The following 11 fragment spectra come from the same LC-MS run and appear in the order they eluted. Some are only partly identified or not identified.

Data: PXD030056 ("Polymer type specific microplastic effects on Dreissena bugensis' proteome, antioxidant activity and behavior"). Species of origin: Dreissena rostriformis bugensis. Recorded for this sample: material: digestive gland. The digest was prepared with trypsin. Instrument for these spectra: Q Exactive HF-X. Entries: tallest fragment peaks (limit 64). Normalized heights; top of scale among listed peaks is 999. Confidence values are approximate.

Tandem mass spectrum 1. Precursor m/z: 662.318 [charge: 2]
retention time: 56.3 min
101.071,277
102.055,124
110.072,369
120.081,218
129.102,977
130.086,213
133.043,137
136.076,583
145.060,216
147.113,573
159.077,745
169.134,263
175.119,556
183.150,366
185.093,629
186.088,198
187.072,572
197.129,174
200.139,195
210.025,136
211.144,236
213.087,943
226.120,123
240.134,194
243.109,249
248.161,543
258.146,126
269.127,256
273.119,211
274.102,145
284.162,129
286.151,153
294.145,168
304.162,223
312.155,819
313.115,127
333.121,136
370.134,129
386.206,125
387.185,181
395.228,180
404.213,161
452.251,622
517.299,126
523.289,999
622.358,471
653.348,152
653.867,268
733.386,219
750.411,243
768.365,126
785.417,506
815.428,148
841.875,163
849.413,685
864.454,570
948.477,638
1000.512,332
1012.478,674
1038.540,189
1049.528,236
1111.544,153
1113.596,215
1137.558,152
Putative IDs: {"DPVYGQM[+15.9949]IQEK": 0.99}
Chemical formula: C57H90N14O20S | Backbone bonds with an ion: 6 of 10 | Specificity: one end was not made by the enzyme
Peak annotations: 129.102 [y1-H2O]; 213.087 [b2]; 312.155 [b3]; 849.413 [y7]; 1012.478 [y8]; 948.477 [y8-CH4SO]; 185.093 [a2]; 136.076 [imm Y]; 147.113 [y1]; 785.417 [y7-CH4SO]; 101.071 [imm Q]; 130.086 [y1-NH3]; 387.185 [y3-NH3]; 294.145 [b3-H2O]; 404.213 [y3]; 1111.544 [y9]; 333.121 [internal GQM[+15.9949]]; 284.162 [a3]; 258.146 [y2-H2O]; 517.299 [y4]; 386.206 [y3-H2O]; 102.055 [imm E]

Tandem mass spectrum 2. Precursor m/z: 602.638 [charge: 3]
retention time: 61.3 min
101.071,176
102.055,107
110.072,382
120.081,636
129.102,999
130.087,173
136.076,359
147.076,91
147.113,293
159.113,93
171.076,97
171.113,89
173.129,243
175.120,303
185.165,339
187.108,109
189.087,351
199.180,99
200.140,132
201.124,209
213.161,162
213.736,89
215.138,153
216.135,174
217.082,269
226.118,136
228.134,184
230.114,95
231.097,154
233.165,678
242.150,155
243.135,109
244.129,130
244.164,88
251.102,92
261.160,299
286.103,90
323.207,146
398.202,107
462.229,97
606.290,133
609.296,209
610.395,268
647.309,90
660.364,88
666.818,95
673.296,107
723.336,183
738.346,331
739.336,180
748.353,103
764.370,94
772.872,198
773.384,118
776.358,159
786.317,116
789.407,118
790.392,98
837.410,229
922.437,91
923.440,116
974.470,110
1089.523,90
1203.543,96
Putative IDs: {"FIVNKDNHVEFTGER via the M+1 peak": 0.99}
Chemical formula: C80H121N23O25 | Backbone bonds with an ion: 9 of 14
Peak annotations: 233.165 [a2]; 120.081 [imm F]; 110.072 [imm H]; 738.346 [y6]; 175.120 [y1]; 261.160 [b2]; 837.410 [y7]; 609.296 [y5]; 772.872 [y13^2]; 723.336 [y12^2]; 974.470 [y8]; 102.055 [imm E]; 462.229 [y4]; 1203.543 [y10]; 764.370 [y13-NH3^2]

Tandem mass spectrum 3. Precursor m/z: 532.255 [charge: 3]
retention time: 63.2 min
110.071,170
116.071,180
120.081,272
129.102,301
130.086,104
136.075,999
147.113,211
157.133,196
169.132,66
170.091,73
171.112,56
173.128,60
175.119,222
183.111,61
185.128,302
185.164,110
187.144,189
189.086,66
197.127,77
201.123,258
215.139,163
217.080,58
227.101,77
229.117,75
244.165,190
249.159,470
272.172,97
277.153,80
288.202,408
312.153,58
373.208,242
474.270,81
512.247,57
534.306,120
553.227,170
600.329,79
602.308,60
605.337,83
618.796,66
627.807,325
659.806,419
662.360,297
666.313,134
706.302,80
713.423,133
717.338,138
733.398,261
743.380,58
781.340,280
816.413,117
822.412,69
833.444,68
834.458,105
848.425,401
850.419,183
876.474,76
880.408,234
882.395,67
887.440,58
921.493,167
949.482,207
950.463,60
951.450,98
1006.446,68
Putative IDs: no reliable match

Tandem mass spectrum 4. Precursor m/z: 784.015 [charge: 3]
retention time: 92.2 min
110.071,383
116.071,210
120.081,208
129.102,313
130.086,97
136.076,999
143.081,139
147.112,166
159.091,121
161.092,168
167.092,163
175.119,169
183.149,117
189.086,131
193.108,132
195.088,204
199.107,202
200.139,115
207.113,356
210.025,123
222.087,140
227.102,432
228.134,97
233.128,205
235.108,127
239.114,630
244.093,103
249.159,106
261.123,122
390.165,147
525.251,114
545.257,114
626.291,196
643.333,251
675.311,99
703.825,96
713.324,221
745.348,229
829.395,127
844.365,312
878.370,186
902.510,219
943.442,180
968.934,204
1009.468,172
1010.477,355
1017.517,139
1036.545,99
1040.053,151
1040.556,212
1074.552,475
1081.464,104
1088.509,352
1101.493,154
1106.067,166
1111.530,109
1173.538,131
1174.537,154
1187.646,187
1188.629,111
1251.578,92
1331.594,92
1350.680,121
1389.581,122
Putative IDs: {"STPEYVFHC[+57.0215]QSAVMSSC[+71.0371]FAK": 0.40}
Peak annotations: 136.076 [imm Y]; 110.071 [imm H]; 129.102 [y1-H2O]; 844.365 [y7]; 713.324 [y6]; 120.081 [imm F]; 626.291 [y5]; 878.370 [y15-NH3^2]; 943.442 [y8]; 161.092 [a2]; 147.112 [y1]; 1101.493 [y10]; 390.165 [internal PEY]; 189.086 [b2]; 1389.581 [y12]; 200.139 [y2-H2O]; 1081.464 [y18^2]; 130.086 [y1-NH3]

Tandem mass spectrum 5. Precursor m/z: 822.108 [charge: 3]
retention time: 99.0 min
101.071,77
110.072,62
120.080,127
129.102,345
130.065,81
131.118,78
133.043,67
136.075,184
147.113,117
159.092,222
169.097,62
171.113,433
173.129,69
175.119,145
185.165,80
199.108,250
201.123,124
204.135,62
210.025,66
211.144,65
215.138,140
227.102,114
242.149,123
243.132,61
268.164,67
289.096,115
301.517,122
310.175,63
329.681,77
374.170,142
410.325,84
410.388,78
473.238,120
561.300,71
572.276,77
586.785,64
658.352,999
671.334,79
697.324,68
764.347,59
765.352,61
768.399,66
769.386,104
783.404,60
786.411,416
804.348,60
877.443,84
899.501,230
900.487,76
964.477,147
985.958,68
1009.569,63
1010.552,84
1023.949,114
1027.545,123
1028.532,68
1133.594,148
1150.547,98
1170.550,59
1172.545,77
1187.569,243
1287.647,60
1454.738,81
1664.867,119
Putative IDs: {"TPPEFVKPLPAVC[+57.0215]QIQPGEVTR via the M+1 peak": 0.99}
Chemical formula: C111H179N29O32S | Backbone bonds with an ion: 12 of 21
Peak annotations: 658.352 [y6]; 171.113 [a2]; 786.411 [y7]; 199.108 [b2]; 1187.569 [y10]; 899.501 [y8]; 175.119 [y1]; 374.170 [internal PEF]; 120.080 [imm F]; 201.123 [internal VT]; 1027.545 [y9]; 242.149 [internal QI]; 473.238 [internal PEFV]; 1664.867 [y15]; 289.096 [internal C[+57.0215]Q]; 227.102 [internal PE]; 769.386 [y7-NH3]; 1454.738 [y13]; 671.334 [b6]; 101.071 [imm Q]; 329.681 [y6^2]; 572.276 [b5]; 561.300 [y5]; 173.129 [internal VT-CO]; 133.043 [imm C(cam)]; 268.164 [a3]; 768.399 [y7-H2O]; 211.144 [internal PL]; 1009.569 [b9]; 169.097 [internal PA]; 1170.550 [y10-NH3]

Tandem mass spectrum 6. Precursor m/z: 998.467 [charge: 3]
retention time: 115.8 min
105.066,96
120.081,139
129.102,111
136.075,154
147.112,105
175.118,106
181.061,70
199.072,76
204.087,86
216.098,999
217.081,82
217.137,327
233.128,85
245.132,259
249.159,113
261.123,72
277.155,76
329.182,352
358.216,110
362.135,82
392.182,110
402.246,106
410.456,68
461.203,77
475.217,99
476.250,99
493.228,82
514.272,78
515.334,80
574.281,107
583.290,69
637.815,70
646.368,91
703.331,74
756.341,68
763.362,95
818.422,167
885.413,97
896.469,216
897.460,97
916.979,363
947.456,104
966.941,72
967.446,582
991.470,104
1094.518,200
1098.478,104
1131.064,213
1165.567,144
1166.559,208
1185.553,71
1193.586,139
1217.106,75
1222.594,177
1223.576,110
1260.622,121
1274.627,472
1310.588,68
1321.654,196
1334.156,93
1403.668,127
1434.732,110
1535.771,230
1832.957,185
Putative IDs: {"MIIFSGGHAGWSGGPSNNGPGDSYMLQVR via the M+1 peak": 0.80, "MIIFSGGHAGWSGGPSNN[+0.9840]GPGDSYMLQVR": 0.10}
A deamidated peptide is hard to tell from a heavier isotope of the unmodified one.
Peak annotations, taking the likeliest candidate: 217.137 [a2]; 245.132 [b2]; 896.469 [y7]; 1222.594 [y11]; 136.075 [imm Y]; 1165.567 [y10]; 120.081 [imm F]; 358.216 [b3]; 574.281 [y10-H2O^2]; 402.246 [y3]; 175.118 [y1]; 991.470 [b21^2]; 646.368 [y5]; 515.334 [y4]; 583.290 [y10^2]

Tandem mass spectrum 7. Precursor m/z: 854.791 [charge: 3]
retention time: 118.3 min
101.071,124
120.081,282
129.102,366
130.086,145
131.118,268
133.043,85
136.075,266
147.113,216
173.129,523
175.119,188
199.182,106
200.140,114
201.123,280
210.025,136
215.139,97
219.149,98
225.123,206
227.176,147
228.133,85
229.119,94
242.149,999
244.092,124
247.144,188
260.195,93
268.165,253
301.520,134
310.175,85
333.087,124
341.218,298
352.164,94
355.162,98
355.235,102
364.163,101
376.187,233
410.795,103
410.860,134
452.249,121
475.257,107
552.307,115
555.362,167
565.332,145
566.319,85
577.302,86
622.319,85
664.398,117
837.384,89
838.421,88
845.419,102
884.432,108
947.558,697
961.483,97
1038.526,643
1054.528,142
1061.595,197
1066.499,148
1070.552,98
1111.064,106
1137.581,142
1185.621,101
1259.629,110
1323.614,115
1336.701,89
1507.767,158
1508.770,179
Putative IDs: {"LQVLSVGNNEIEKVPNQFYELK via the M+1 peak": 0.90}
Chemical formula: C116H185N29O36 | Backbone bonds with an ion: 9 of 21
Peak annotations: 242.149 [b2]; 1038.526 [y8]; 129.102 [y1-H2O]; 341.218 [b3]; 120.081 [imm F]; 136.075 [imm Y]; 147.113 [y1]; 225.123 [b2-NH3]; 130.086 [y1-NH3]; 1054.528 [y18^2]; 1137.581 [y9]; 101.071 [imm Q]; 552.307 [y4]; 1111.064 [y19^2]; 961.483 [y16^2]; 260.195 [y2]

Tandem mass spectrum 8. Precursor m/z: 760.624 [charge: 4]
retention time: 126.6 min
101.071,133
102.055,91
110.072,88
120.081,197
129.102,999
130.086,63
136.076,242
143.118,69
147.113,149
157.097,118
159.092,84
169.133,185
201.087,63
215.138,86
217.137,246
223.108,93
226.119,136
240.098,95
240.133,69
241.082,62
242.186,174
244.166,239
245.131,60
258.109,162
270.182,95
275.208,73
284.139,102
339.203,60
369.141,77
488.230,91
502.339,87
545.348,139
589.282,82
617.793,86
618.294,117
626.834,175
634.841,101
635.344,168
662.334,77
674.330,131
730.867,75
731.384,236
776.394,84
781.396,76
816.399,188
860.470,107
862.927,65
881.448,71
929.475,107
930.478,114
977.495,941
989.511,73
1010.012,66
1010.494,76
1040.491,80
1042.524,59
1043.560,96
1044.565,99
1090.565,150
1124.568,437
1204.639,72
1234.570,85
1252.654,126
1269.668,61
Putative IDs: {"GE[+14.0157]KPWFGIEQEYTLLGHDGHPFGWPK": 0.80}
Peak annotations: 129.102 [y1-H2O]; 136.076 [imm Y]; 244.166 [y2]; 731.384 [y6]; 120.081 [imm F]; 816.399 [b7]; 147.113 [y1]; 101.071 [imm Q]; 674.330 [y12^2]; 618.294 [y11^2 iso1]; 930.478 [b8 iso1]; 929.475 [b8]; 102.055 [imm E]; 488.230 [internal PWFG]; 110.072 [imm H]; 617.793 [y11^2]; 1234.570 [y11]; 159.092 [imm W]; 589.282 [y10^2]; 1040.491 [y9]; 781.396 [y14^2]; 730.867 [y13^2]; 862.927 [y15^2]; 201.087 [b2]; 130.086 [y1-NH3]

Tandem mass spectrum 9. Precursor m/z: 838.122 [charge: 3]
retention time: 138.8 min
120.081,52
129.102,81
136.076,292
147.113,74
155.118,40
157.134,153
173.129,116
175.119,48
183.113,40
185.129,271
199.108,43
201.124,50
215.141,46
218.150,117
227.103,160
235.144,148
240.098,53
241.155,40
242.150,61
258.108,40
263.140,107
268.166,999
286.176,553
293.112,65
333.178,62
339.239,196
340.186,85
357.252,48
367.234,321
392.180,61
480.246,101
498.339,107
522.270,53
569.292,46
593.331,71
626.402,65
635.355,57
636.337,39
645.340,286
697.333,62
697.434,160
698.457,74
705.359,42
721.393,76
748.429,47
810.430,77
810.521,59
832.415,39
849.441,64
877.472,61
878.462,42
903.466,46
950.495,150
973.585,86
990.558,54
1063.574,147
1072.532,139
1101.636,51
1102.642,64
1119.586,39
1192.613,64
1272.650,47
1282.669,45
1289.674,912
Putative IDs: {"IGTAYQAPTIATGYGAYIAQPLLR via the M+3 peak": 0.90}
Chemical formula: C116H181N29O33 | Backbone bonds with an ion: 10 of 23
Peak annotations: 136.076 [imm Y]; 697.434 [y6]; 498.339 [y4]; 973.585 [y8]; 626.402 [y5]; 1102.642 [y10 iso1]; 810.521 [y7]; 1101.636 [y10]; 175.119 [y1]; 903.466 [b9]; 705.359 [b7]; 1119.586 [y21^2]

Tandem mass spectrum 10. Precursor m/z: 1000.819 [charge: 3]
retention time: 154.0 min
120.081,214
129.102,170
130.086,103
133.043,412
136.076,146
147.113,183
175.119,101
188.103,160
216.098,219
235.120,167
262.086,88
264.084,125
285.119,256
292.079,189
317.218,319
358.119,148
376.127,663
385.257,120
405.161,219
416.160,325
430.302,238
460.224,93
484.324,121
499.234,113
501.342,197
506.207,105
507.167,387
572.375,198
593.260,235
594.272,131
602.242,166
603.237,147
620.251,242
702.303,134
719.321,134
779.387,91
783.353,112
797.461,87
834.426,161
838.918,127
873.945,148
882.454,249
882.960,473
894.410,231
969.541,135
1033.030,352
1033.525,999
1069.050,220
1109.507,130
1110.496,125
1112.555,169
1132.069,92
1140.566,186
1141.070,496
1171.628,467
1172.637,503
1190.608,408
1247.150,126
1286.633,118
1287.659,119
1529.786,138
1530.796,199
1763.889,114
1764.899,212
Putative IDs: {"NTC[+57.0215]MLVGSAPGFPHGSVDPMEEIAALGLK via the M+2 peak": 0.99}
Chemical formula: C130H208N34O41S3 | Backbone bonds with an ion: 14 of 28
Peak annotations: 1033.525 [y20^2 iso1]; 376.127 [b3]; 1172.637 [y11 iso1]; 1141.070 [y23^2 iso1]; 882.960 [y17^2 iso1]; 1171.628 [y11]; 133.043 [imm C(cam)]; 507.167 [b4]; 1033.030 [y20^2]; 317.218 [y3]; 882.454 [y17^2]; 620.251 [b5]; 430.302 [y4]; 216.098 [b2]; 405.161 [internal C[+57.0215]ML]; 120.081 [imm F]; 1764.899 [y17 iso1]; 1530.796 [y15 iso1]; 572.375 [y6]; 501.342 [y5]; 292.079 [internal C[+57.0215]M]; 1140.566 [y23^2]; 147.113 [y1]; 129.102 [y1-H2O]; 235.120 [internal PH]; 602.242 [b5-H2O]; 188.103 [a2]; 358.119 [b3-H2O]; 873.945 [y17-NH3^2]; 1529.786 [y15]; 719.321 [b6]; 264.084 [internal C[+57.0215]M-CO]; 1763.889 [y17]; 506.207 [internal TC[+57.0215]ML]; 130.086 [y1-NH3]; 262.086 [internal TC[+57.0215]]

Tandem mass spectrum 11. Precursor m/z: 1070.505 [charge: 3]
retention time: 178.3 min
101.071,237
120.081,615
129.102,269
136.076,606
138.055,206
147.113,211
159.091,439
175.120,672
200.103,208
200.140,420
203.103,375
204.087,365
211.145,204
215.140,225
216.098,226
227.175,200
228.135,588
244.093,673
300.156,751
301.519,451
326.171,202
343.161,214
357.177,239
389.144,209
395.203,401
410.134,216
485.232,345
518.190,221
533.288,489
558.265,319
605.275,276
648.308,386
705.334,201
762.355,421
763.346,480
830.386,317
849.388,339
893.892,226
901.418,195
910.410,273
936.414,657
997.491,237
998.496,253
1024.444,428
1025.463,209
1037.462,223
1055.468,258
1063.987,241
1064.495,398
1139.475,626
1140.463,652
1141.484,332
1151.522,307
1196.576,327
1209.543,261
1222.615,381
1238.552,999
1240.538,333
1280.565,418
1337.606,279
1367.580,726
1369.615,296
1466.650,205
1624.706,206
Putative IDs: {"GGIQEVQDGIIESNWDQVVDNFDDMNLR via the M+3 peak": 0.80, "GGIQEVQDGIIESNWDQ[+0.9840]VVDNFDDMNLR via the M+2 peak": 0.05}
A deamidated peptide is hard to tell from a heavier isotope of the unmodified one.
Peak annotations, taking the likeliest candidate: 1238.552 [y10]; 175.120 [y1]; 1139.475 [y9]; 120.081 [imm F]; 228.135 [b3]; 533.288 [y4]; 763.346 [y6]; 159.091 [imm W]; 1024.444 [y8]; 200.140 [a3]; 648.308 [y5]; 1222.615 [b12-NH3]; 485.232 [b5]; 1337.606 [y11]; 910.410 [y7]; 998.496 [b10 iso1]; 357.177 [internal QEV]; 997.491 [b10]; 101.071 [imm Q]; 343.161 [internal VQD]